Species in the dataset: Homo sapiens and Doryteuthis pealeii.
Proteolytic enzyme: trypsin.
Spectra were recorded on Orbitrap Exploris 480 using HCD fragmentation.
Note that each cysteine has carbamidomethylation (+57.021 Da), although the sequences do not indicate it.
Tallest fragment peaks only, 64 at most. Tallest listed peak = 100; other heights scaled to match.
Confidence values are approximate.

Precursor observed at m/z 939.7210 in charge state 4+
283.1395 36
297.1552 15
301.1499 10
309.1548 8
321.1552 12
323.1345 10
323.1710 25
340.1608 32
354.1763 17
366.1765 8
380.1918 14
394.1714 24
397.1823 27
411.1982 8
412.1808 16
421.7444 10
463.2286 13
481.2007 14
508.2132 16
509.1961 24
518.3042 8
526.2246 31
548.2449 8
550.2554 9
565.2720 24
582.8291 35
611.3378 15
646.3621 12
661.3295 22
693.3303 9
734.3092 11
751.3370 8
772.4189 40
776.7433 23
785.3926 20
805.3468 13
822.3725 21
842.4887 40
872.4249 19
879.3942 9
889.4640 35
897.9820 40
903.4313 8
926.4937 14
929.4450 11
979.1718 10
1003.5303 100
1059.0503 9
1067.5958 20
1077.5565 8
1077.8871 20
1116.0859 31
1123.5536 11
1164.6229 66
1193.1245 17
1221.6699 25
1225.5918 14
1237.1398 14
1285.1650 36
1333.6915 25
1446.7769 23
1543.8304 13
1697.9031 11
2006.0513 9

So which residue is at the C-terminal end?
Arginine, written R.

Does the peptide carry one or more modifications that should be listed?
Yes, it is modified: acetylation on the N-terminus.

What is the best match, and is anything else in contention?
1. [+42.0106]-SGPQNPQAGPGGPPSGPPQPGGPPGPPQGPPQPVQQSKR (99%)

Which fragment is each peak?
mz,ion
283.1395,internal-GPQ
297.1552,internal-PQA
309.1548,internal-PGGP
323.1710,internal-PPQ
340.1608,internal-PQN
354.1763,internal-PQAG
380.1918,internal-GPPQ
394.1714,b(4)-H2O
397.1823,internal-GPQN
411.1982,internal-NPQA
412.1808,b(4)
421.7444,y(7)++
463.2286,internal-PGGPPG
508.2132,b(5)-H2O
509.1961,b(5)-NH3
518.3042,y(4)
526.2246,b(5)
565.2720,internal-PQNPQ
582.8291,y(10)++
611.3378,y(11)++
646.3621,y(5)
734.3092,b(7)-NH3
751.3370,b(7)
772.4189,y(14)++
776.7433,y(23)+++
805.3468,b(8)-NH3
822.3725,b(8)
842.4887,y(7)
879.3942,b(9)
889.4640,y(27)+++
897.9820,y(17)++
926.4937,y(18)++
1003.5303,y(20)++
1059.0503,y(21)-NH3++
1067.5958,y(9)
1077.5565,y(34)+++
1077.8871,y(34)+++ iso1
1116.0859,y(22)++
1164.6229,y(23)++
1193.1245,y(24)++
1221.6699,y(11)
1285.1650,y(26)++
1333.6915,y(27)++
1446.7769,y(13)
1543.8304,y(14)
1697.9031,y(16)
2006.0513,y(20)

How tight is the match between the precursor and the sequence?
The theoretical m/z is 939.7214, which gives an error of -0.4 ppm.

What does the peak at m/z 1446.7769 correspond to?
The peak at m/z 1446.7769 is assigned to y(13), which represents the last 13 residues (PQGPPQPVQQSKR), charge 1+.

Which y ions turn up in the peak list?
y4, y5, y7, y9, y10, y11, y13, y14, y16, y17, y18, y20, y22, y23, y24, y26, y27 and y34.